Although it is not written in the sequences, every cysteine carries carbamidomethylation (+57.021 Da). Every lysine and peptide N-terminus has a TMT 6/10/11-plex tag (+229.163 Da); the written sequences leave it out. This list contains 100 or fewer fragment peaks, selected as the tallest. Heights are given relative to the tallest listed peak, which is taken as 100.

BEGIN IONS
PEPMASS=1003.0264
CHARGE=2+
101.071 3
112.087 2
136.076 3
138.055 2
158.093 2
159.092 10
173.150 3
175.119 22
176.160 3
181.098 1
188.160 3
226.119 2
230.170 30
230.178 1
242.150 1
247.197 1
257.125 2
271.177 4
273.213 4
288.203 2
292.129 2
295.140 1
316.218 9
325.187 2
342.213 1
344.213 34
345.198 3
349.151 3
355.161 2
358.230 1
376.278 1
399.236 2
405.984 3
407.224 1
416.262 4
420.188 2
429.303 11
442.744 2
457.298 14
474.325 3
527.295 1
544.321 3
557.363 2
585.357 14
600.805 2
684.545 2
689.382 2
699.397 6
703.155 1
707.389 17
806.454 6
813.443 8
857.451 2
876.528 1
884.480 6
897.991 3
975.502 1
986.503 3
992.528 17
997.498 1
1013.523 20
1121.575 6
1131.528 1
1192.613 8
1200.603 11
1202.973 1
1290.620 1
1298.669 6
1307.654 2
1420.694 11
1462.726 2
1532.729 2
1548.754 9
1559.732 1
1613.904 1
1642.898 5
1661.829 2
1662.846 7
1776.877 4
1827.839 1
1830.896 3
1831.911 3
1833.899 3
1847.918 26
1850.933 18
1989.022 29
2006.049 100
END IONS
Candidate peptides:
* NLQNNAEWVYQGAIR, firm, 99%
Molecular formula: C86[13C]4H138N25[15N]O26
Calculated mass: 2004.0380 Da
Precursor mass error: +0.1 ppm
Matched intensity: 52%
Bond coverage: 13 of 14
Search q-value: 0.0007
From protein: Apolipoprotein B-100 (APOB, P04114)
Species: Homo sapiens
Neutral mass: 2004.038 Da
Residues the ladder does not order: G12-A13
Peaks accounted for: immonium Q (101.071), immonium R-NH3 (112.087), immonium Y (136.076), y1-NH3 (158.093), immonium W (159.092), y1 (175.119), whole tag (230.170), LQ internal (242.150), QGA internal (257.125), y2-NH3 (271.177), y2 (288.203), YQ internal (292.129), a1 (316.218), y3-NH3 (342.213), b1 (344.213), YQG internal (349.151), y4-NH3 (399.236), y4 (416.262), YQGA internal (420.188), a2 (429.303), b2 (457.298), y5-NH3 (527.295), y5 (544.321), a3 (557.363), b3 (585.357), b4 (699.397), y6 (707.389), y7 (806.454), b5 (813.443), b6 (884.480), y8-NH3 (975.502), y8 (992.528), b7 (1013.523), y9 (1121.575), y10 (1192.613), b9 (1298.669), y12 (1420.694), y13 (1548.754), y14 (1661.829)

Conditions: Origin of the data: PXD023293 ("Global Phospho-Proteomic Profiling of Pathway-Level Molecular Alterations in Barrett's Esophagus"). The origin of the sample is Homo sapiens. For digestion, trypsin was used. Spectrometer: Q Exactive HF-X. The peak lists were processed by MaxQuant, which moves fragments of known charge to their 1+ m/z.